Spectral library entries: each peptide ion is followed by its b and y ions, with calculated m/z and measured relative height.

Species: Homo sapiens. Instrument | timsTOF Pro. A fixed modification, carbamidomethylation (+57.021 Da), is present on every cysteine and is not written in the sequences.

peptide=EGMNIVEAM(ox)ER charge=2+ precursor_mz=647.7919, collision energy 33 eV
304.1616,15 y(2);
318.1118,11 b(3);
432.1548,26 b(4);
451.1969,10 y(3);
522.2341,45 y(4);
545.2388,34 b(5);
644.3073,15 b(6);
651.2767,79 y(5);
750.3451,100 y(6);
863.4291,21 y(7);
977.4720,21 y(8);
1108.5126,12 y(9);
1165.5341,12 y(10)

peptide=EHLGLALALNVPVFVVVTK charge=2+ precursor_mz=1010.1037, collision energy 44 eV
267.1088,31 b(2);
347.2289,30 y(3);
380.1928,12 b(3);
437.2143,18 b(4);
446.2973,36 y(4);
545.3657,25 y(5);
550.2984,100 b(5);
621.3355,31 b(6);
692.4341,16 y(6);
734.4196,28 b(7);
791.5026,9 y(7);
805.4567,31 b(8);
888.5553,23 y(8);
918.5407,18 b(9);
987.6237,23 y(9);
1032.5836,24 b(10);
1101.6666,25 y(10);
1131.6521,18 b(11);
1214.7507,19 y(11);
1285.7878,26 y(12);
1327.7732,17 b(13);
1398.8719,5 y(13);
1469.9091,25 y(14);
1474.8417,15 b(14);
1672.9785,22 b(16)

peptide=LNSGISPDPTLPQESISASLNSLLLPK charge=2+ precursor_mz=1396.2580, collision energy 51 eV
470.3337,73 y(4);
485.2718,50 b(5);
572.3038,96 b(6);
583.4178,79 y(5);
784.3835,81 b(8);
784.4927,21 y(7);
1095.5681,33 b(11);
1142.6780,52 y(11);
1320.6794,100 b(13)

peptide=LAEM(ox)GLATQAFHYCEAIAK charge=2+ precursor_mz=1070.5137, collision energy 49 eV
218.1499,67 y(2);
331.2340,38 y(3);
402.2711,100 y(4);
461.2065,42 b(4);
518.2279,58 b(5);
631.3120,19 b(6);
691.3444,21 y(6);
702.3491,48 b(7);
803.3968,23 b(8);
854.4077,36 y(7);
931.4553,18 b(9);
991.4666,37 y(8);
1002.4924,23 b(10);
1138.5350,22 y(9);
1149.5609,39 b(11);
1209.5721,10 y(10);
1438.6783,22 y(12);
1509.7155,32 y(13);
1609.7137,39 b(14);
1622.7996,22 y(14)

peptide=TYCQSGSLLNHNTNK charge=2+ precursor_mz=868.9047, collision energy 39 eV
362.2034,64 y(3);
425.1489,38 b(3);
476.2463,29 y(4);
613.3052,51 y(5);
640.2396,36 b(5);
727.3482,100 y(6);
840.4323,83 y(7);
953.5163,31 y(8);
1097.5698,88 y(10)

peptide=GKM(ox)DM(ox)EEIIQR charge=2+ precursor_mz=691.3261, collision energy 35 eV
303.1775,100 y(2);
333.1591,32 b(3);
416.2616,43 y(3);
529.3456,31 y(4);
595.2214,17 b(5);
658.3882,33 y(5);
787.4308,35 y(6);
853.3066,40 b(7);
934.4662,17 y(7);
966.3907,20 b(8);
1049.4932,15 y(8);
1196.5286,7 y(9);
1207.5333,9 b(10)